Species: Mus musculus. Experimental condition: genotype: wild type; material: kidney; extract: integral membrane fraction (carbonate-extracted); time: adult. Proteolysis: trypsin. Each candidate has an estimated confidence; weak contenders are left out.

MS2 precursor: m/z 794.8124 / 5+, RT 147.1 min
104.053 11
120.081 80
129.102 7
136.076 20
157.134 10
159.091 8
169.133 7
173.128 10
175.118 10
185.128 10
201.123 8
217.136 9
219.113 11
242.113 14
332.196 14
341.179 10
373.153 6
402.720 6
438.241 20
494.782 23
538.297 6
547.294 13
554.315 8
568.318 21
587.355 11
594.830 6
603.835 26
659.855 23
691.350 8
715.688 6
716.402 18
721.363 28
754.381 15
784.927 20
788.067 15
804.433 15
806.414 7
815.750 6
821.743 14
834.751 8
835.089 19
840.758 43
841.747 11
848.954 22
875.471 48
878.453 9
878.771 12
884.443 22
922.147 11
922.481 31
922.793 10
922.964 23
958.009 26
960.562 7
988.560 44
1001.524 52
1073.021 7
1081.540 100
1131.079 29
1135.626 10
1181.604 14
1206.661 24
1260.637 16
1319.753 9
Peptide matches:
1. YRGAVGSLALFALMGTTVC[+57.0215]SAFQHLGWIRPGLGYGSR - 99%
Calculated mass: 3969.0294 Da; Bond coverage: 23 of 36; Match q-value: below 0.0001; From protein: Glutathione S-transferase 3, mitochondrial (Mgst3, Q9CPU4); Protein's organism: Mus musculus
Assignments:
  104.053 immonium M
  120.081 immonium F
  136.076 immonium Y
  157.134 int(LA-CO)
  159.091 immonium W
  173.128 int(SL-CO)
  175.118 y1
  185.128 int(LA)
  201.123 int(SL)
  219.113 int(FA)
  332.196 int(ALF)
  402.720 b8²⁺
  438.241 b9²⁺
  494.782 b10²⁺
  538.297 y10²⁺
  547.294 b5
  568.318 b11²⁺
  594.830 b12-H2O²⁺
  603.835 b12²⁺
  659.855 y12²⁺
  691.350 b7
  716.402 y13²⁺
  721.363 y19³⁺
  754.381 y20³⁺
  784.927 y14²⁺
  788.067 y21³⁺
  804.433 b8
  806.414 y8
  821.743 y22³⁺
  840.758 y23³⁺
  848.954 y15²⁺
  875.471 b9
  884.443 y24³⁺
  922.147 y25³⁺
  922.481 y16²⁺
  958.009 y17²⁺
  960.562 a10
  988.560 b10
  1001.524 y18²⁺
  1073.021 y19-NH3²⁺
  1081.540 y19²⁺
  1131.079 y20²⁺
  1135.626 b11
  1181.604 y21²⁺
  1206.661 b12
  1260.637 y23²⁺
  1319.753 b13